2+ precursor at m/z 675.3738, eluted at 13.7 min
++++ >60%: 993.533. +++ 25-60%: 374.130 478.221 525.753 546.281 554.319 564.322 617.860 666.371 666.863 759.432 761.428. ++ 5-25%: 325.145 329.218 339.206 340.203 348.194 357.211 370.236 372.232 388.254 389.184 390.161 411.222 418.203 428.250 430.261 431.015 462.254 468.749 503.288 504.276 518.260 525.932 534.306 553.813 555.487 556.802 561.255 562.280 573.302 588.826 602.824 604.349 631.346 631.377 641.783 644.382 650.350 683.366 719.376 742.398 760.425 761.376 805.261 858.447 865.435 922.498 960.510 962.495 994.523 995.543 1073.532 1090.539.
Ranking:
#1 DKLAYQKDQLK (0.99)
Mods: none
Formula: C60H100N16O19
Calculated mass: 1348.7351 Da
Precursor mass error: -1.5 ppm
Share of listed intensity explained: 47%
Protein: Tapemeasure protein (22, Q9B099)
Residues: 710-720
Observed mass: 1348.733 Da
Peaks accounted for: y8 = 993.533; parent-17^2+ = 666.863; parent-18^2+ = 666.371; y6 = 759.432; y10^2+ = 617.860; y9^2+ isotope = 554.319; b4-17 = 411.222; b4 = 428.250; y9^2+ = 553.813; b6 = 719.376; y7 = 922.498; b3-18 = 339.206; y5 = 631.377; b8 = 962.495; y3 = 388.254; b3 = 357.211; a3 = 329.218; b5-18 = 573.302; internal-LAY = 348.194; b9-17 = 1073.532; b9 = 1090.539; y4 = 503.288

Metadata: The biological source of the sample is Mycobacterium phage Bxb1. The sample: material: purified phage particles; extract: SDS lysate, S-trap tryptic digest. The enzyme used for digestion was trypsin. Recorded on timsTOF Pro 2.